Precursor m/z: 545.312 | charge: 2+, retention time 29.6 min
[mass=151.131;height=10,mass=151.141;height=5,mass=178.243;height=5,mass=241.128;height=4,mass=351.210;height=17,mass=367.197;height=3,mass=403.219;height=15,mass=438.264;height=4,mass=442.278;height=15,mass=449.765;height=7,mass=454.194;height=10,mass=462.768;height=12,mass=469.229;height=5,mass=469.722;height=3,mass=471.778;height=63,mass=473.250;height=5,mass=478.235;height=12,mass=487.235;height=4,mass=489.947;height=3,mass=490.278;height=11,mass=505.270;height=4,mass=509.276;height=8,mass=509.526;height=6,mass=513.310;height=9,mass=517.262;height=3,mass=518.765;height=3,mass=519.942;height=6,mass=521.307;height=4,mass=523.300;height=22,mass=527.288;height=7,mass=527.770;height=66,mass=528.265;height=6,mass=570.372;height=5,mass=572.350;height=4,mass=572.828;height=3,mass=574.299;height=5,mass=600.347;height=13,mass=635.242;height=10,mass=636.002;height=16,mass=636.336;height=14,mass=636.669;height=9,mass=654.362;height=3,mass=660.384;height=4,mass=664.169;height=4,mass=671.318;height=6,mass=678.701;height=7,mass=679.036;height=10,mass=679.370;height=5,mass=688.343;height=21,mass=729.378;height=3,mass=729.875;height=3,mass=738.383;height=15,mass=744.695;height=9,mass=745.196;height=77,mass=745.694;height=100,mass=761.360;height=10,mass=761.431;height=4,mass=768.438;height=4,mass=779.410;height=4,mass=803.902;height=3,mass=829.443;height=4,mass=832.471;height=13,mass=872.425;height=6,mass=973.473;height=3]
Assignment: TRATGIPARF - fairly high
Modifications: none
Elemental formula: C48H80N16O13
Theoretical neutral mass: 1088.6091 Da
Explained intensity: 8%
Bond coverage: 5 of 9
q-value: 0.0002
Residues the ladder does not order: T1-R2, G5-I6, P7-A8, R9-F10
Interpreted peaks:
[mass=151.131;height=10 <unassigned>,mass=151.141;height=5 <unassigned>,mass=178.243;height=5 <unassigned>,mass=241.128;height=4 <b2-NH3>,mass=351.210;height=17 <unassigned>,mass=367.197;height=3 <unassigned>,mass=403.219;height=15 <unassigned>,mass=438.264;height=4 <unassigned>,mass=442.278;height=15 <unassigned>,mass=449.765;height=7 <unassigned>,mass=454.194;height=10 <unassigned>,mass=462.768;height=12 <unassigned>,mass=469.229;height=5 <unassigned>,mass=469.722;height=3 <unassigned>,mass=471.778;height=63 <unassigned>,mass=473.250;height=5 <y4-NH3>,mass=478.235;height=12 <unassigned>,mass=487.235;height=4 <unassigned>,mass=489.947;height=3 <unassigned>,mass=490.278;height=11 <y4>,mass=505.270;height=4 <unassigned>,mass=509.276;height=8 <unassigned>,mass=509.526;height=6 <unassigned>,mass=513.310;height=9 <unassigned>,mass=517.262;height=3 <unassigned>,mass=518.765;height=3 <unassigned>,mass=519.942;height=6 <unassigned>,mass=521.307;height=4 <unassigned>,mass=523.300;height=22 <unassigned>,mass=527.288;height=7 <unassigned>,mass=527.770;height=66 <unassigned>,mass=528.265;height=6 <unassigned>,mass=570.372;height=5 <unassigned>,mass=572.350;height=4 <a6>,mass=572.828;height=3 <unassigned>,mass=574.299;height=5 <unassigned>,mass=600.347;height=13 <b6>,mass=635.242;height=10 <unassigned>,mass=636.002;height=16 <unassigned>,mass=636.336;height=14 <unassigned>,mass=636.669;height=9 <unassigned>,mass=654.362;height=3 <unassigned>,mass=660.384;height=4 <y6>,mass=664.169;height=4 <unassigned>,mass=671.318;height=6 <unassigned>,mass=678.701;height=7 <unassigned>,mass=679.036;height=10 <unassigned>,mass=679.370;height=5 <unassigned>,mass=688.343;height=21 <unassigned>,mass=729.378;height=3 <unassigned>,mass=729.875;height=3 <unassigned>,mass=738.383;height=15 <unassigned>,mass=744.695;height=9 <unassigned>,mass=745.196;height=77 <unassigned>,mass=745.694;height=100 <unassigned>,mass=761.360;height=10 <unassigned>,mass=761.431;height=4 <y7>,mass=768.438;height=4 <b8>,mass=779.410;height=4 <unassigned>,mass=803.902;height=3 <unassigned>,mass=829.443;height=4 <unassigned>,mass=832.471;height=13 <y8>,mass=872.425;height=6 <unassigned>,mass=973.473;height=3 <unassigned>]

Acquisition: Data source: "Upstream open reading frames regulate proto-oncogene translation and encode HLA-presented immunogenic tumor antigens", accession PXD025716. Derived from Homo sapiens. Recorded for this sample: material: CD34-enriched hematopoietic progenitor cells from mobilized blood; clinical group: benign (no hematological malignancy); extract: HLA class I peptides (W6/32 immunoaffinity); method: nano-LC-MS/MS, Orbitrap Fusion Lumos, CID, positive. Digestion protocol: none (no protease). How were the ions fragmented? By CID.